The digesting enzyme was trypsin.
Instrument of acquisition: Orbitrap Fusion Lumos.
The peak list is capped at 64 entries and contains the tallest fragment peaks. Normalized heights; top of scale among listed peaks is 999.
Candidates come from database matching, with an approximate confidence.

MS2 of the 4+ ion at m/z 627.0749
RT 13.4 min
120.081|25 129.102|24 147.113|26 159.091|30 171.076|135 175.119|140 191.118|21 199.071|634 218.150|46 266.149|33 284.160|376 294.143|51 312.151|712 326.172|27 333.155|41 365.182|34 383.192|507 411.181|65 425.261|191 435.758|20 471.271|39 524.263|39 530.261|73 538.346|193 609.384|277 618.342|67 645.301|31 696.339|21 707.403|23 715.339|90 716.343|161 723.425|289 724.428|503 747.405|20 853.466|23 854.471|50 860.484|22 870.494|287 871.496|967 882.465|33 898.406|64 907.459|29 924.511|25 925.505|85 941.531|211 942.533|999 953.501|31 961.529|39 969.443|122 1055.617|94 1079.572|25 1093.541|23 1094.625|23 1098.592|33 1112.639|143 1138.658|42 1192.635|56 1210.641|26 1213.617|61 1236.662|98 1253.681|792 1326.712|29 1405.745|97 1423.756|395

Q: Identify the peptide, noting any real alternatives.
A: LC(cam)HITSGEALPLDHTLETWIAK
Confidence in the match: 0.99
Could also be: nothing close

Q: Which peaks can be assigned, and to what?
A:
147.11 → y1
218.15 → y2
747.41 → y6
860.48 → y7
961.53 → y8
1098.59 → y9
1213.62 → y10
1326.71 → y11
1423.76 → y12
411.18 → b3
524.26 → b4
898.41 → b8
969.44 → b9
129.10 → y1-H2O
1405.75 → y12-H2O
159.09 → imm W

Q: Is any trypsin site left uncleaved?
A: There are none.

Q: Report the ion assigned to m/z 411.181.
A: That peak, m/z 411.181, is b3: the first 3 residues (LCH), charge 1+.

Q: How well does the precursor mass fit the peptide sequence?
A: The theoretical m/z is 627.0756, which gives an error of -1.1 ppm.

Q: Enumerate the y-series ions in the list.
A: y1, y2, y6, y7, y8, y9, y10, y11 and y12.